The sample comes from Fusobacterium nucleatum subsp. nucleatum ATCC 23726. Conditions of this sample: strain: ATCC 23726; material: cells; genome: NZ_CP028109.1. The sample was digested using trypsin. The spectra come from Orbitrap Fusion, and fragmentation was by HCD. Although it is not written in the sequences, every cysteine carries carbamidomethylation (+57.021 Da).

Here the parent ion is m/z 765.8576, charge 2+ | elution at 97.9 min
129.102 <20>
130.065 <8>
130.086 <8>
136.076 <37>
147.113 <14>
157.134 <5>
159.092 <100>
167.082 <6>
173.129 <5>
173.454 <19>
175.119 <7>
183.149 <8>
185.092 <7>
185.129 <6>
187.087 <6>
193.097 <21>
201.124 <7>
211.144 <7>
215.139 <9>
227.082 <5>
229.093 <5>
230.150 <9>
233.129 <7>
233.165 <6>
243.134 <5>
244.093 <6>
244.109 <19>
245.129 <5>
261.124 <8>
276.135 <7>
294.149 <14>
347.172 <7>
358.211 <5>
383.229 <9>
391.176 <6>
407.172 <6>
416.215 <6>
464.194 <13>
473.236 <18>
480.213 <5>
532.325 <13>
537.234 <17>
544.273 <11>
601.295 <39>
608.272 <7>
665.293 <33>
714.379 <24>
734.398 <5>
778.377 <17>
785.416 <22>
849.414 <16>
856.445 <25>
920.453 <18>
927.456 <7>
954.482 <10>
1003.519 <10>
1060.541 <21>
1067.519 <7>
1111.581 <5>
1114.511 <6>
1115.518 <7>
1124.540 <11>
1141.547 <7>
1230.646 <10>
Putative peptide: GYWGFAALGAGGEM(ox)K (almost certain)
PTMs: oxidation on M14
Calculated mass: 1529.6973 Da
Precursor mass error: +2.2 ppm
Bond coverage: 11 of 14
Source protein: DUF4198 domain-containing protein (HMPREF0397_1623, D5REI8)
Protein positions: 239-253
Protein's organism: Fusobacterium nucleatum
Precursor neutral mass: 1529.701 Da
Residues whose order the peaks leave open: G1-W3, G12-E13
Peak assignments:
129.102 <20> = y1-H2O
130.065 <8> = none
130.086 <8> = y1-NH3
136.076 <37> = immonium Y
147.113 <14> = y1
157.134 <5> = internal AL-CO
159.092 <100> = immonium W
167.082 <6> = none
173.129 <5> = none
173.454 <19> = none
175.119 <7> = none
183.149 <8> = none
185.092 <7> = none
185.129 <6> = internal AL
187.087 <6> = none
193.097 <21> = a2
201.124 <7> = none
211.144 <7> = none
215.139 <9> = none
227.082 <5> = none
229.093 <5> = none
230.150 <9> = y2-CH4SO
233.129 <7> = none
233.165 <6> = none
243.134 <5> = none
244.093 <6> = internal GGE
244.109 <19> = internal WG
245.129 <5> = none
261.124 <8> = none
276.135 <7> = internal GFA
294.149 <14> = y2
347.172 <7> = internal GFAA
358.211 <5> = none
383.229 <9> = none
391.176 <6> = internal WGF
407.172 <6> = b3
416.215 <6> = y4-CH4SO
464.194 <13> = b4
473.236 <18> = y5-CH4SO
480.213 <5> = y4
532.325 <13> = none
537.234 <17> = y5
544.273 <11> = y6-CH4SO
601.295 <39> = y7-CH4SO
608.272 <7> = y6
665.293 <33> = y7
714.379 <24> = y8-CH4SO
734.398 <5> = none
778.377 <17> = y8
785.416 <22> = y9-CH4SO
849.414 <16> = y9
856.445 <25> = none
920.453 <18> = y10
927.456 <7> = none
954.482 <10> = none
1003.519 <10> = y11-CH4SO
1060.541 <21> = y12-CH4SO
1067.519 <7> = y11
1111.581 <5> = none
1114.511 <6> = none
1115.518 <7> = none
1124.540 <11> = y12
1141.547 <7> = none
1230.646 <10> = none